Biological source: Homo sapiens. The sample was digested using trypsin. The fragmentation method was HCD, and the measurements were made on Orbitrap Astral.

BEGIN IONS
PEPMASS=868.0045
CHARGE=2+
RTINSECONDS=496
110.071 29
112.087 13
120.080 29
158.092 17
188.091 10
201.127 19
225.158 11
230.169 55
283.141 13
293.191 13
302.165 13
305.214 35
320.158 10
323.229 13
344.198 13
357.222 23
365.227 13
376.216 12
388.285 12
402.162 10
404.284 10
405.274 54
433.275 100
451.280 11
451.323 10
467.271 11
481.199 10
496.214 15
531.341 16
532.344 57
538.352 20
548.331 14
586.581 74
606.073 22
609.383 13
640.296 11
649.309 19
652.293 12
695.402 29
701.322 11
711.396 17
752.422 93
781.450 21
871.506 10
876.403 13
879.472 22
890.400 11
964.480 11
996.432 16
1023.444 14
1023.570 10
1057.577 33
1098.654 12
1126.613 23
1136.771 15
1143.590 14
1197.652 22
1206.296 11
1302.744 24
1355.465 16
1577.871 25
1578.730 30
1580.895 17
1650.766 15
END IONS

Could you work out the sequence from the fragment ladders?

Precursor at m/z 868.0045 and 2+, hence neutral mass 1733.994 Da.

y ladder, starting at 19.018 for water plus a proton, read from the C-terminus:
y1 451.323: +432.305 = K(+304.21)
y2 538.352: +87.029 = S
y3 609.383: +71.031 = A
y? 1302.744: +693.361 = an unassigned stretch
Gap between the last y ion and the whole peptide (MH+): 432.26 = Q with the terminal +304.21

b series from the N-terminal end, starting value H+ (1.007):
b1 433.275: +432.268 = Q with the terminal +304.21
b2 532.344: +99.069 = V
b3 695.402: +163.058 = Y
b4 752.422: +57.020 = G
b? 1126.613: +374.191 = an unassigned stretch
b? 1197.652: +71.039 = A
Beyond the last b ion, up to the whole peptide (MH+, less water): 519.34 = tentatively K(+304.21) + S, order unknown

From these steps alone: (+304.21)-QVYG<374.191>ASK(+304.21).

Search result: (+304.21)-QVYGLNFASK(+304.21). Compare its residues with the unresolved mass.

374.191: LNF, 374.195 by calculation
Peptide mass: 1733.996 Da (calculated).

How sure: 0.99
Peak assignments: immonium F = 120.08, cleaved tag = 305.21, internal VYG = 320.16, a1 = 405.27, b1 = 433.28, y1 = 451.32, b2 = 532.34, y2 = 538.35, y3 = 609.38, b3 = 695.40, b4 = 752.42, y7-NH3 = 1023.57, b7 = 1126.61, b8 = 1197.65, y9 = 1302.74